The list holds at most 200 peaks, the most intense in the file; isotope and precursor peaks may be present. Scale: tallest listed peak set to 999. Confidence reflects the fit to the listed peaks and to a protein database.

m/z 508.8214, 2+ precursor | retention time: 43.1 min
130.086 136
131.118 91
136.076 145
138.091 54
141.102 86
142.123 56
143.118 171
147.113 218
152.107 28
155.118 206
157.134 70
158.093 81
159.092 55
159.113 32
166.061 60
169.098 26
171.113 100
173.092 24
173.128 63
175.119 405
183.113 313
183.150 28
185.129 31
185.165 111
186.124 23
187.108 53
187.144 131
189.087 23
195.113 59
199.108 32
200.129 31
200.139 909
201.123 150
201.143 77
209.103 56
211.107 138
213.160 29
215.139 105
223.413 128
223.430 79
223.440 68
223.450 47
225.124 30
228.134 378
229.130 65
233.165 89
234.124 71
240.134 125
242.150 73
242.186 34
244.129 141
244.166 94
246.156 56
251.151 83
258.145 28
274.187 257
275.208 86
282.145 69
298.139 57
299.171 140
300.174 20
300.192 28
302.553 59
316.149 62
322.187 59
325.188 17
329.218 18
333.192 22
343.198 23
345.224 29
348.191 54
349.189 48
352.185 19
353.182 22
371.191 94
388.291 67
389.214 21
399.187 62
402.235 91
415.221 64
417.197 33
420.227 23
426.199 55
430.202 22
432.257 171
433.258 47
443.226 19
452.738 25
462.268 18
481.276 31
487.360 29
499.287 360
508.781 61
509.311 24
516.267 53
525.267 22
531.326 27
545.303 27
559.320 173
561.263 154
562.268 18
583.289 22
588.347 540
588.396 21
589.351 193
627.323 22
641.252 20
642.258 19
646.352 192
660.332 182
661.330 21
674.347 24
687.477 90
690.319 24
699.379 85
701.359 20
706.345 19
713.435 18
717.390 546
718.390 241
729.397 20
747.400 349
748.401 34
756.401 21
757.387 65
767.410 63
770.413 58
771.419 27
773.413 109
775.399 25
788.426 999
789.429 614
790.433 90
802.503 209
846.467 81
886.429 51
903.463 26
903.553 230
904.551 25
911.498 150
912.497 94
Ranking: {"ITDSLVLKK": "strong"}
PTMs: none
Error: +0.5 ppm
Share of listed intensity explained: 10%
From protein: FAD-binding domain-containing protein (KK1_049520, A0A151UEC4)
Position in protein: 284-292
Organism: Cajanus cajan
Measured neutral mass: 1015.628 Da
Fragment annotation: 130.09 [y1-17], 147.11 [y1], 187.14 [a2], 215.14 [b2], 275.21 [y2], 388.29 [y3], 399.19 [b4-18], 417.20 [b4], 487.36 [y4], 687.48 [y6], 802.50 [y7], 903.55 [y8], 904.55 [y8 M+1]
Probably co-isolated: IHAIYAAMK/2 at m/z 509.28, with 251.15 [b2], 322.19 [b3], 349.19 [y3], 420.23 [y4], 583.29 [y5], 767.41 [y7]

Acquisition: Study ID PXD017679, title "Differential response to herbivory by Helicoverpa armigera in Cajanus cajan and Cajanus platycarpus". The sample is from Cajanus cajan. Leaf proteomes of pod borer susceptible Cajanus cajan and resistant wild relative Cajanus platycarpus are compared after Helicoverpa armigera herbivory. The design likely includes control and herbivore-fed leaves at time points such as 96 h. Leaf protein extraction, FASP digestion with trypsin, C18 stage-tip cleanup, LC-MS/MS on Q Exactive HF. Conditions of this sample: material: leaf. The proteins had been digested by trypsin. Spectra from Q Exactive HF.